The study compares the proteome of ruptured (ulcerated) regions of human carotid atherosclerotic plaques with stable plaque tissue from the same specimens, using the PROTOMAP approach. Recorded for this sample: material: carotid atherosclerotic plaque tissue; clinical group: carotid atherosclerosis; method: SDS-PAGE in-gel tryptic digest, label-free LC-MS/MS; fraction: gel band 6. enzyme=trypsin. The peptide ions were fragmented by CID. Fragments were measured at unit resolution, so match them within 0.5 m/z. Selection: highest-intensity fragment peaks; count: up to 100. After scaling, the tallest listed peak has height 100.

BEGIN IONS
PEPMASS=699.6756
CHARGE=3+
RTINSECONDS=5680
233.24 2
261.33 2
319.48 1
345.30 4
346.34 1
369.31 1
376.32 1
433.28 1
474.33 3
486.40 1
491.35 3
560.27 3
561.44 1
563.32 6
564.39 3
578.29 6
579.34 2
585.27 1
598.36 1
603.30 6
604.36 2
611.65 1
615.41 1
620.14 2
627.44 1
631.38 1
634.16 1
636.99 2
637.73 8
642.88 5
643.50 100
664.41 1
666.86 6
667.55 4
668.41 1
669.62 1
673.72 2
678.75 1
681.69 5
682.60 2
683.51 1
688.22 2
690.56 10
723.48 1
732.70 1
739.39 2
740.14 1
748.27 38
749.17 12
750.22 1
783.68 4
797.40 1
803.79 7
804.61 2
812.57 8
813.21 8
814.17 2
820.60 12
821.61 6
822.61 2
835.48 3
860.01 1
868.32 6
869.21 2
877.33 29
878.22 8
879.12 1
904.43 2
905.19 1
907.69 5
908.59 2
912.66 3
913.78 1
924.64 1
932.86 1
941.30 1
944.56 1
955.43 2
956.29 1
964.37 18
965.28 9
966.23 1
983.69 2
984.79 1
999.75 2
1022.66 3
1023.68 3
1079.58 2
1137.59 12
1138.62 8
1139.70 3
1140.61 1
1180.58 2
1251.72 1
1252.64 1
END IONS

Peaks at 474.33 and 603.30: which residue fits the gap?
The residue mass of glutamate (E) is 129.04, which matches the gap of 128.97.

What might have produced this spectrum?
VAC(pam)EEPPFIENGAANLHSK (0.90)

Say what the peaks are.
[(345.30, "b3"), (474.33, "b4"), (603.30, "b5"), (604.36, "b5 M+1"), (690.56, "y13-H2O(2+)"), (748.27, "y14(2+)"), (812.57, "y15(2+)"), (877.33, "y16(2+)"), (964.37, "y17(2+)")]

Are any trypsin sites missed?
Count: 0.